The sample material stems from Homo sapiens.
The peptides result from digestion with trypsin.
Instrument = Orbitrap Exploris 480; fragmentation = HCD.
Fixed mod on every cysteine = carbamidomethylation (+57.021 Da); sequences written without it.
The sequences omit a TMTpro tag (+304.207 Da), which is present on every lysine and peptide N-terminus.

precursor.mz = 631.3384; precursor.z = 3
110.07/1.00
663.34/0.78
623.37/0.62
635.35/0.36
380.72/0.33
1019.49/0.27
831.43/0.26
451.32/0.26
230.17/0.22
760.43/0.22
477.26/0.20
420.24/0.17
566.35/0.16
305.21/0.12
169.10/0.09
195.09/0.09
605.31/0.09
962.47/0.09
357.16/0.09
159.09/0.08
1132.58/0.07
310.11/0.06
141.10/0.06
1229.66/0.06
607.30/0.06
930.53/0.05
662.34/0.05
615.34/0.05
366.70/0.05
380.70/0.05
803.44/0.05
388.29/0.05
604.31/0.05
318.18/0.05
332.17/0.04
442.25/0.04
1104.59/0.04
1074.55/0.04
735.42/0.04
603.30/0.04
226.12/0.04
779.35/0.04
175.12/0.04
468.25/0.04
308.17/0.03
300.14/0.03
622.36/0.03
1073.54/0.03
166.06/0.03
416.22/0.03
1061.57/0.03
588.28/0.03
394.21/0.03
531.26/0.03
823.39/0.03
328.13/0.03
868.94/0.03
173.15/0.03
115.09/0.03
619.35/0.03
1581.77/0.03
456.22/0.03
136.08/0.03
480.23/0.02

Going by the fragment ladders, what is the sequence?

The precursor ion at m/z 631.3384 carries charge 3+, so its neutral mass is 1890.993 Da.

y series from the C-terminal end, starting value H2O + H+ (19.018):
y1 451.32: +432.30 = K(+304.21)
y2 566.35: +115.03 = D
y3 623.37: +57.02 = G
y4 760.43: +137.06 = H
y6 930.53: +170.10 = maybe A + V, or G + L/I; order not shown
y7 1061.57: +131.04 = M
y9 1229.66: +168.09 = maybe A + P; order not shown
Whole peptide (MH+) minus the last y ion: 662.34 = an unresolved gap

b ladder, read from the N-terminal end, beginning with a proton (1.007):
b1 420.24: +419.23 = D with the terminal +304.21
b2 477.26: +57.02 = G
b3 663.34: +186.08 = W
b5 831.43: +168.09 = maybe A + P; order not shown
b6 962.47: +131.04 = M
b7 1019.49: +57.02 = G
b8 1132.58: +113.09 = L/I

Putting the steps together: DGW[168.09]MGLHGDK. This is not a full sequence. Leu and Ile weigh the same, so both are written L.

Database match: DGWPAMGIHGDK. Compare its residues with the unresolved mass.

168.09: PA, 168.090 by calculation
Whole peptide: calculated 1890.991 Da, measured 1890.993.

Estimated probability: 99%
Fragment assignments:
110.07	immonium H
141.10	internal PA-CO
159.09	immonium W
169.10	internal PA
195.09	internal HG
300.14	internal PAM
305.21	tag ion
308.17	internal GIH
310.11	internal HGD
357.16	internal PAMG
380.72	y4++
420.24	b1
451.32	y1
477.26	b2
566.35	y2
607.30	internal PAMGIH
615.34	y9++
623.37	y3
635.35	a3
663.34	b3
760.43	y4
803.44	a5
831.43	b5
930.53	y6
962.47	b6
1019.49	b7
1061.57	y7
1104.59	a8
1132.58	b8
1229.66	y9